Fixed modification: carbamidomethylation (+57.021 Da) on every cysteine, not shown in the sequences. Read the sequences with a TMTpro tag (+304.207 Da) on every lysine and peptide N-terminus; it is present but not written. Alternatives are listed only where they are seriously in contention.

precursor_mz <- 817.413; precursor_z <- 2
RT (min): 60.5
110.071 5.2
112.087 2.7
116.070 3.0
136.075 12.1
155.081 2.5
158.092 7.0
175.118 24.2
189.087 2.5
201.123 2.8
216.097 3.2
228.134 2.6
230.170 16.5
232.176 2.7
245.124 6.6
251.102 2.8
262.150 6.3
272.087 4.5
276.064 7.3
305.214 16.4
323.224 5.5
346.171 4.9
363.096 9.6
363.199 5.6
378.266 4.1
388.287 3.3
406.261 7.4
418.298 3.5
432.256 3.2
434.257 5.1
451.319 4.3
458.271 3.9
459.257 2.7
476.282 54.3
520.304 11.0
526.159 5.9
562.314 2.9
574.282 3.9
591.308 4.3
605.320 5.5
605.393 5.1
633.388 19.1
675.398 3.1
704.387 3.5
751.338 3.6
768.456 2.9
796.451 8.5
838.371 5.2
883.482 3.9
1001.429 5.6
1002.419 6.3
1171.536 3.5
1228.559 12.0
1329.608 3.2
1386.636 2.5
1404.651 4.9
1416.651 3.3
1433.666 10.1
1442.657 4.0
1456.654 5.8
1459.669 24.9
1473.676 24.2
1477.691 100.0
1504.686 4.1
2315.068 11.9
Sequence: TGGLYSCDITSR (firm)
Modifications: only the fixed ones
Monoisotopic mass: 1632.8102 Da
Explained intensity: 47%
From protein: Integrin alpha-6 (Itga6, Q61739)
Position in protein: 80-91
Taxon: Mus musculus
Residues whose order the peaks leave open: none
Fragment assignments:
476.28  y4
175.12  y1
633.39  b4
305.21  tag ion
136.08  Imm-Y
1228.56  y11
520.30  b3
363.10  int SCD
796.45  b5
406.26  b1
158.09  y1-NH3
245.12  y2-NH3
262.15  y2
526.16  int YSCD
1001.43  y8
363.20  y3
838.37  y7
605.39  a4
346.17  y3-NH3
591.31  y5
378.27  a1
574.28  y5-NH3
458.27  y4-H2O
883.48  b6
751.34  y6
1171.54  y10
768.46  a5
112.09  Imm-R-NH3
459.26  y4-NH3
228.13  int GGL

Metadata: The sample comes from Mus musculus. Sample details: material: chondrocytes; extract: total protein (unenriched); fraction: 01. Digested with trypsin. Spectra were acquired on Orbitrap Fusion Lumos.